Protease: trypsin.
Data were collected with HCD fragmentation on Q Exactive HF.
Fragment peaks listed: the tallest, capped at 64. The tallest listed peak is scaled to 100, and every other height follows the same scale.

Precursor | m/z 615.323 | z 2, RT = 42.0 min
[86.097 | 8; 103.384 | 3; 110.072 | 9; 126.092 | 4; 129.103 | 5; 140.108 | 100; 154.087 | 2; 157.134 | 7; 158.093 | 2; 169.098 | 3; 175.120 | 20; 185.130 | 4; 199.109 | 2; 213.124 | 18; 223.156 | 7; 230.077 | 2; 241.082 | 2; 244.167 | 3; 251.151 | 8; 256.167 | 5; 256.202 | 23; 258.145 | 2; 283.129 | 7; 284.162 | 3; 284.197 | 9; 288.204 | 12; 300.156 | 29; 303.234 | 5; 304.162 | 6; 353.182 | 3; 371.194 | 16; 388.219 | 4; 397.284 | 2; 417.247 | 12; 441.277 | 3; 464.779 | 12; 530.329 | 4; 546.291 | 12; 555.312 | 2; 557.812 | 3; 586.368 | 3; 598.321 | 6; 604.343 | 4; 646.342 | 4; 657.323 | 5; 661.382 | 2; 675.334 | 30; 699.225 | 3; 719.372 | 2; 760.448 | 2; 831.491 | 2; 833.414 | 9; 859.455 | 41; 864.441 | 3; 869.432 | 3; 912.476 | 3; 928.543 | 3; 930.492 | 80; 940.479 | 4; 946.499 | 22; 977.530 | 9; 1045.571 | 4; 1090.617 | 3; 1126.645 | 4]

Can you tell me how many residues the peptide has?
Residues: 9.

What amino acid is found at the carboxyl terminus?
Arginine (R).

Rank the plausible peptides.
DK[Propionyl]AK[Propionyl]EEELR
How sure: highly likely, 90%

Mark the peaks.
| m/z | ion |
|---|---|
| 175.120 | y1+ +R |
| 288.204 | y2+ +L |
| 417.247 | y3+ +E |
| 546.291 | y4+ +E |
| 675.334 | y5+ +E |
| 859.455 | y6+ +K[Propionyl] |
| 930.492 | y7+ +A |
| 557.812 | y8++ +K[Propionyl] |
| 300.156 | b2+ +DK[Propionyl] |
| 371.194 | b3+ +A |
| 555.312 | b4+ +K[Propionyl] |
| 158.093 | y1-NH3+ |
| 657.323 | y5-H2O+ |
| 912.476 | y7-H2O+ |
| 283.129 | b2-NH3+ |
| 353.182 | b3-H2O+ |
| 256.167 | internal-K[Propionyl]A |
| 86.097 | immonium L/I |